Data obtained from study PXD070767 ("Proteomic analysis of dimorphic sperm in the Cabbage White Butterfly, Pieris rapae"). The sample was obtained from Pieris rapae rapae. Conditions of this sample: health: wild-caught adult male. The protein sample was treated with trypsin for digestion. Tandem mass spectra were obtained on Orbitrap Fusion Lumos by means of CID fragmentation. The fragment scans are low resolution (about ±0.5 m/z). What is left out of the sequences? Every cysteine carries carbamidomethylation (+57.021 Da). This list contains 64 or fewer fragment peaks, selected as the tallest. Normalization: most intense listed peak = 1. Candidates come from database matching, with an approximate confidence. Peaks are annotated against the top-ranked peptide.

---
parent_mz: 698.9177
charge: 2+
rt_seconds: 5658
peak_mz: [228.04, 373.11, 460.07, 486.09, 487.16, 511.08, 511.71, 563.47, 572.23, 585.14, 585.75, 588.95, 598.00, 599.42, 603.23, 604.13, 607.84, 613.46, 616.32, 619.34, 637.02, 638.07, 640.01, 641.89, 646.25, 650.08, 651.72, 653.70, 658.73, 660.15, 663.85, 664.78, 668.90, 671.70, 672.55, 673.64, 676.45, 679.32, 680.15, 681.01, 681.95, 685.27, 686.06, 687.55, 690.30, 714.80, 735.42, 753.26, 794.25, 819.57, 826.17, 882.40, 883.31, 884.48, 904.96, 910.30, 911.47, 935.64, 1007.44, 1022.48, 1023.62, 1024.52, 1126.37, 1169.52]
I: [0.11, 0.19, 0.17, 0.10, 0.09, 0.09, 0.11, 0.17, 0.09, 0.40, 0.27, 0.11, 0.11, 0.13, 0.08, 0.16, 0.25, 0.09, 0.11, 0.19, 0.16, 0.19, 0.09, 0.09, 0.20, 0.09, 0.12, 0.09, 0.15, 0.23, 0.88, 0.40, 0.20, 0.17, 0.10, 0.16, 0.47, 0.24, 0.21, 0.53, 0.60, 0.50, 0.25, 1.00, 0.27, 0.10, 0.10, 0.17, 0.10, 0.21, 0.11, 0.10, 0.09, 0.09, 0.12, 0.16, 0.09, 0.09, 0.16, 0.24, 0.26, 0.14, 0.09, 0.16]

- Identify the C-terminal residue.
  It is arginine (R).

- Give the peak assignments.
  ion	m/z
b2	228.04
y3	373.11
y4	486.09
y9²⁺	511.71
y10²⁺	585.14
y5	599.42
b6	685.27
b9-NH3	1007.44
y9	1022.48
y10	1169.52

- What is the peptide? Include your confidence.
  INFPNVLILTPR, probability 99%

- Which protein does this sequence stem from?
  HYDIN/VesB/CFA65-like Ig-like domain-containing protein (PIBRA_LOCUS2960, A0A9P0TB38, Pieris brassicae), residues 941 to 952 (other genes whose proteins hold it: 1).